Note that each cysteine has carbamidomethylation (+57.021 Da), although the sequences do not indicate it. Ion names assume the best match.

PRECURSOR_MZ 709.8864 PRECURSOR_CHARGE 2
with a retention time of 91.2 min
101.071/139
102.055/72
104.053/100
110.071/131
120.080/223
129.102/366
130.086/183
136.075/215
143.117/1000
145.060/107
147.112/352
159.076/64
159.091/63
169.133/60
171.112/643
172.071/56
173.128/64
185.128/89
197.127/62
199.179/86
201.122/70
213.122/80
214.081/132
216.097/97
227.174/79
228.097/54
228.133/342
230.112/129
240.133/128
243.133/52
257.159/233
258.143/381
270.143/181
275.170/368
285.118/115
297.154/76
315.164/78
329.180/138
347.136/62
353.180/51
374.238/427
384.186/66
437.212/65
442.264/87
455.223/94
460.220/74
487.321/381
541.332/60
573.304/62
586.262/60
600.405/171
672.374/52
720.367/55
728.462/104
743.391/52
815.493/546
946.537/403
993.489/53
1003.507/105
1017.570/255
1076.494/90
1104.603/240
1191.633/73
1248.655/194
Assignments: 147.112 y1 +K, 275.170 y2 +Q, 374.238 y3 +V, 487.321 y4 +L, 600.405 y5 +I, 728.462 y6 +Q, 815.493 y7 +S, 946.537 y8 +M, 1017.570 y9 +A, 1104.603 y10 +S, 1191.633 y11 +S, 1248.655 y12 +G, 171.112 b2 +GL, 228.133 b3 +G, 315.164 b4 +S, 129.102 y1-H2O, 130.086 y1-NH3, 257.159 y2-H2O, 258.143 y2-NH3, 672.374 y13-H2O++, 297.154 b4-H2O, 384.186 b5-H2O, 455.223 b6-H2O, 586.262 b7-H2O, 143.117 a2, 145.060 internal-GS, 159.076 internal-SA, 199.179 internal-IL-CO, 216.097 internal-SQ, 227.174 internal-IL, 329.180 internal-SQI, 347.136 internal-MSQ, 442.264 internal-SQIL, 460.220 internal-MSQI, 101.071 imm Q, 104.053 imm M
Leading candidate: GLGSSAMSQILVQK
Chance of being right: 0.99
Precursor mass error: -1.2 ppm | Explained intensity: 76% | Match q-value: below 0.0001 | Stretches of unproven order: G1-L2

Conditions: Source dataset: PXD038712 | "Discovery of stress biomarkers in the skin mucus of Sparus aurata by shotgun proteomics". Organism(s): Sparus aurata. Skin mucus diluted, solubilised with DTT/EDTA buffer, cleaned up with a 2D clean-up kit, SP3 preparation, trypsin/LysC digestion; nanoLC C18 (50 cm) on Q Exactive, positive DDA top-10 HCD. Experimental condition: material: skin mucus; treatment: hypoxia. Digestion of the proteins employed trypsin. These spectra were measured on Q Exactive.